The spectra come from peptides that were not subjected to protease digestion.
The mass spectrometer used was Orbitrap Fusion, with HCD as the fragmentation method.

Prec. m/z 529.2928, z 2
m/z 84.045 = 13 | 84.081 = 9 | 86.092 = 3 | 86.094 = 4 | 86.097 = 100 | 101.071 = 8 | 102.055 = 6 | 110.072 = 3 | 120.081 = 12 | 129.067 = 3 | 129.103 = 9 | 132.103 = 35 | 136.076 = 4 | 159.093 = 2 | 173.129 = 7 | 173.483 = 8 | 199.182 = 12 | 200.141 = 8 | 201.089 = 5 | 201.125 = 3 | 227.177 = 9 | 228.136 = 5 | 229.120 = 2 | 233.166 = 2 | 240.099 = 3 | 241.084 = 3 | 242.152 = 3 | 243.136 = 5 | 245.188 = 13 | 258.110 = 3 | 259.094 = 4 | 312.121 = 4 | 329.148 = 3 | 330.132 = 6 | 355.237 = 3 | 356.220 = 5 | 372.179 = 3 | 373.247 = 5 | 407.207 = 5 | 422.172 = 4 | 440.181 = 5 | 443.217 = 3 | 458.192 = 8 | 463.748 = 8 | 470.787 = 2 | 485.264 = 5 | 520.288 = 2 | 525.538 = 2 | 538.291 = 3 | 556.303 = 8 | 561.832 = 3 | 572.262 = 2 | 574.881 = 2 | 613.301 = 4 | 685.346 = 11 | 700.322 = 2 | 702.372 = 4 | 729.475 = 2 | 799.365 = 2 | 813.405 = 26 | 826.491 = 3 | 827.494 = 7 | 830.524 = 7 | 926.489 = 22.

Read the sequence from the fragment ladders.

Precursor (2+) at m/z 529.2928: neutral mass 1056.571 Da.

Stepping through the y ions from the C-terminus, beginning from water plus a proton (19.018):
y1 132.103: +113.085 = L/I
y2 245.188: +113.085 = L/I
y3 373.247: +128.059 = Q
y? 702.372: +329.125 = a stretch of undetermined residues
From the end of the y ladder to the whole peptide (MH+): 355.21 = a stretch of undetermined residues

b ions, from the N-terminus, starting at a proton (1.007):
b2 227.177: +226.170 = possibly L/I + L/I
b3 356.220: +129.043 = E
b4 485.264: +129.044 = E
b5 556.303: +71.039 = A
b6 685.346: +129.043 = E
b7 813.405: +128.059 = Q
b8 926.489: +113.084 = L/I
The whole peptide (MH+ - H2O) lies 113.08 above the last b ion, matching L/I

Putting the steps together: [226.170]EEAEQLL. This is not a full sequence. Any L could be I.

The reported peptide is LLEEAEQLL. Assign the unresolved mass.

LL accounts for the 226.170 gap (calc. 226.168).
Total: 1056.570 Da calculated, 1056.571 Da from the precursor.

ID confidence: 0.98
Explained peaks: E-H2O immonium = 84.05, L/I immonium = 86.10, Q immonium = 101.07, E immonium = 102.06, y1 = 132.10, a2 = 199.18, internal-EA = 201.09, b2 = 227.18, internal-EQ-H2O = 240.10, internal-EE-H2O = 241.08, internal-QL = 242.15, internal-LE = 243.14, y2 = 245.19, internal-EQ = 258.11, internal-EE = 259.09, internal-EEA-H2O = 312.12, internal-AEQ = 329.15, internal-EEA = 330.13, y3-H2O = 355.24, b3 = 356.22, internal-LEE = 372.18, y3 = 373.25, internal-LEEA = 443.22, internal-EAEQ = 458.19, b4 = 485.26, precursor-H2O²⁺ = 520.29, b5-H2O = 538.29, b5 = 556.30, b6 = 685.35, y6 = 702.37, b7 = 813.41, b8 = 926.49